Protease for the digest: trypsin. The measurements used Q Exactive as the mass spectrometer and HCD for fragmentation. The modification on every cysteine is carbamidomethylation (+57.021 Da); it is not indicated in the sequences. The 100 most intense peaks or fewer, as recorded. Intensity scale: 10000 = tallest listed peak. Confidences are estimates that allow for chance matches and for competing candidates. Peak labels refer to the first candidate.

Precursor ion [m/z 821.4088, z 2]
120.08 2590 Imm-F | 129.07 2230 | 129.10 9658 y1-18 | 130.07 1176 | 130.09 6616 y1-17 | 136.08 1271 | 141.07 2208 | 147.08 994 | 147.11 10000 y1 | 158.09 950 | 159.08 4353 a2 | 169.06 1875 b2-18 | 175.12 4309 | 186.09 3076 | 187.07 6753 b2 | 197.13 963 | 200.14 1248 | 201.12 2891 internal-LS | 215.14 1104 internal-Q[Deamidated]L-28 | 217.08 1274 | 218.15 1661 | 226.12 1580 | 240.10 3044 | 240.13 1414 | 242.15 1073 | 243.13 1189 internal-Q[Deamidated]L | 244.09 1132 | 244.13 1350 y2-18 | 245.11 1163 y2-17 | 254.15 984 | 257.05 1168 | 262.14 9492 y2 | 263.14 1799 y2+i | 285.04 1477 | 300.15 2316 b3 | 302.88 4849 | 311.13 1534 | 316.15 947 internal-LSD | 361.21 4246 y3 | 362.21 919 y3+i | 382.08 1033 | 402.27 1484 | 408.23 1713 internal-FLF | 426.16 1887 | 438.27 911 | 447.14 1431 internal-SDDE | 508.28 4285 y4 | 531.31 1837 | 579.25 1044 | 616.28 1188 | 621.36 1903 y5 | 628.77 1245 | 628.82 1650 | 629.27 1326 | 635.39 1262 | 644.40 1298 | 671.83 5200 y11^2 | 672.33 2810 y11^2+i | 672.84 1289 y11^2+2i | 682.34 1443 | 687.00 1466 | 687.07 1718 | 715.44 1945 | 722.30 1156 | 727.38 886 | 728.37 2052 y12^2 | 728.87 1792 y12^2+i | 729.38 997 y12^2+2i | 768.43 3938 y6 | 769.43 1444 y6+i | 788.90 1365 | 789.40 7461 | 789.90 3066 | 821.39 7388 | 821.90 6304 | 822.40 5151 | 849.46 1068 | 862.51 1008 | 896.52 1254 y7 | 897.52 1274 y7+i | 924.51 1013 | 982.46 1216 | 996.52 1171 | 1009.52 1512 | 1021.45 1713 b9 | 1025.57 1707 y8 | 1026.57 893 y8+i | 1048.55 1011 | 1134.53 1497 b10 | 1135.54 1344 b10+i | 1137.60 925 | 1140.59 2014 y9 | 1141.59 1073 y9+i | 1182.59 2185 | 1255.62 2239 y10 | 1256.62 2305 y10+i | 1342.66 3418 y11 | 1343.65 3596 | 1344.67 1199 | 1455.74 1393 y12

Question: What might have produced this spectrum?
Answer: GQ[Deamidated]LSDDEKFLFVDK
Confidence: very high

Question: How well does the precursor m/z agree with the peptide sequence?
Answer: Theoretical m/z = 821.4040, thus error = +5.9 ppm.

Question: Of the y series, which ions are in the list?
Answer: y1, y2, y3, y4, y5, y6, y7, y8, y9, y10, y11 and y12.

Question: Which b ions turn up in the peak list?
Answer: b2, b3, b9 and b10.

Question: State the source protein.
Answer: Myosin-11 (Myh11, O08638), residues 5 to 18.